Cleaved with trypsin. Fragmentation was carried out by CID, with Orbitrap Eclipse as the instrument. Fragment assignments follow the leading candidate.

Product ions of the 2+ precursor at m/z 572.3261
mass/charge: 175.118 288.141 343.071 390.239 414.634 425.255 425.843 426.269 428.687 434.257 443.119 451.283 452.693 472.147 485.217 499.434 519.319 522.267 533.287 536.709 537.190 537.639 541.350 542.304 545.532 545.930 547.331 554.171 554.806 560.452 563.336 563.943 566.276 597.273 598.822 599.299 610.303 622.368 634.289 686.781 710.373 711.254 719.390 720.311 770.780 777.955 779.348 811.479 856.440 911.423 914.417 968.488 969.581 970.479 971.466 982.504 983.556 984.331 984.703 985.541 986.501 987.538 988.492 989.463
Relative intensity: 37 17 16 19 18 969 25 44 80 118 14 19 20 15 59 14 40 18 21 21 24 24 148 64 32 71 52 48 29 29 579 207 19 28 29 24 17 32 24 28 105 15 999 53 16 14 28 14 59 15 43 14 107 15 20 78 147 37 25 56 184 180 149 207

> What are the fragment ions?
- 175.12: y(1) +R
- 425.26: y(3) +HI
- 710.37: y(6) +LGD
- 434.26: b(1) +(tmtpro)-E
- 547.33: b(2) +L
- 719.39: b(4) +GD
- 856.44: b(5) +H
- 522.27: y(4)-H2O
- 563.34: precursor-H2O++

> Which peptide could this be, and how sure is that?
(tmtpro)-ELGDHIR (0.95)

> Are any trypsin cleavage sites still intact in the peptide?
Zero missed sites.

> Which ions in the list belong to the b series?
b1, b2, b4 and b5.

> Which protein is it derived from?
S-adenosyl methyltransferase (KY5_6583c, A0A291QIR1), residues 55 to 61.

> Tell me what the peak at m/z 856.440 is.
m/z 856.440: b(5), the first 5 residues (ELGDH), charge 1+.